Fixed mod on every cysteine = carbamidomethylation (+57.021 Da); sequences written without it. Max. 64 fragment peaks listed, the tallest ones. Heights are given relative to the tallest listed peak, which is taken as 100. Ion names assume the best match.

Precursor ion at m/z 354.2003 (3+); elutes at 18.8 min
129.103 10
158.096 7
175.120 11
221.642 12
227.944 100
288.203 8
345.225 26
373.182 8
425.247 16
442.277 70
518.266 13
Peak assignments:
y(1)	175.120
y(4)^2	221.642
y(2)	288.203
y(3)	345.225
y(4)-NH3	425.247
y(4)	442.277
b(4)	518.266
First choice: KIM(ox)ETPGIR
Probability: 99%
Modified residues: oxidation on M3
Molecular formula: C45H81N13O14S
Calculated monoisotopic mass: 1059.5747 Da
Explained intensity: 56%
Cleavages seen: 5 of 8
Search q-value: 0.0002
Measured neutral mass: 1059.579 Da
Residues the ladder does not order: K1-E4

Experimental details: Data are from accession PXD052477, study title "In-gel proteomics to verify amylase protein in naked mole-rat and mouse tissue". Organisms in this study: Mus musculus and Heterocephalus glaber. Digestion was done with trypsin. Data were collected with HCD fragmentation on Orbitrap Exploris 480.